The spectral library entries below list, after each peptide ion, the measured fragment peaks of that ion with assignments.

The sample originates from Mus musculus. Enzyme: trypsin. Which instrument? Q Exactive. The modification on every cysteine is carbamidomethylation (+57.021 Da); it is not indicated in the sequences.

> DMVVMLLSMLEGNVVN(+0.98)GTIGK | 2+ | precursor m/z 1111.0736
129.102 / 10 = y1-H2O
147.112 / 6 = y1
204.133 / 37 = y2
219.078 / 14 = a2
231.115 / 10 = internal MV
247.073 / 34 = b2
317.216 / 16 = y3
330.182 / 9 = internal MVV
346.141 / 61 = b3
360.155 / 7
418.264 / 11 = y4
445.207 / 52 = b4
459.222 / 8
475.284 / 47 = y5
477.181 / 9
513.267 / 10
558.293 / 11
572.305 / 13 = y6-H2O
573.295 / 7
576.247 / 38 = b5
590.315 / 100 = y6
645.265 / 19
671.378 / 12
689.357 / 46
703.345 / 8
731.334 / 7
758.348 / 10
776.313 / 9
788.445 / 14 = y8
802.413 / 16 = b7
871.435 / 19 = b8-H2O
889.432 / 14
902.490 / 13 = y9
959.510 / 46 = y10
1088.551 / 34 = y11
1201.635 / 31 = y12
1332.670 / 16 = y13
1401.683 / 7 = y14-H2O
1419.708 / 27 = y14
1532.778 / 12 = y15
Probability: 90%